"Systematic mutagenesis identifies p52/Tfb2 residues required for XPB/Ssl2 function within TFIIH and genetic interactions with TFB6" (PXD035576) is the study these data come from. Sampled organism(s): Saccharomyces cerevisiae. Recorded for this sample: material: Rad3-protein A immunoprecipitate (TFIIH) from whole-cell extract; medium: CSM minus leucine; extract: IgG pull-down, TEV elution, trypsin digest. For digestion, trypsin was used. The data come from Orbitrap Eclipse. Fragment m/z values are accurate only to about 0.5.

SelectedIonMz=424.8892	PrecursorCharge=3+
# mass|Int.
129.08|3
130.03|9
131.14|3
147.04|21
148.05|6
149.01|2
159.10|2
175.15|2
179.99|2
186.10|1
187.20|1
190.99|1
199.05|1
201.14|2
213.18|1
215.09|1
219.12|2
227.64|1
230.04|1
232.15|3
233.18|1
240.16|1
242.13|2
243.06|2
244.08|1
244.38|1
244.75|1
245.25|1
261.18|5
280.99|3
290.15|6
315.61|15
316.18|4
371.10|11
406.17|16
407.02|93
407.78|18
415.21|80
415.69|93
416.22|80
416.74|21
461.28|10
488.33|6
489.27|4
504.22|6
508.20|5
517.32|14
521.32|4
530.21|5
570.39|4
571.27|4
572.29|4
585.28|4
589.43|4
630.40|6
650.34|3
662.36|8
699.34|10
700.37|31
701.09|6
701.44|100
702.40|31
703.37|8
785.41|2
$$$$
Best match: KKNSNVNDPEK
Chance of being right: 0.65
Alternatives: another sequence or form - 0.35
Measured neutral mass: 1271.646 Da
Fragment annotation:
130.03,y(1)-NH3
147.04,y(1)
371.10,b(3)
488.33,y(4)
701.44,y(6)
702.40,y(6) M+1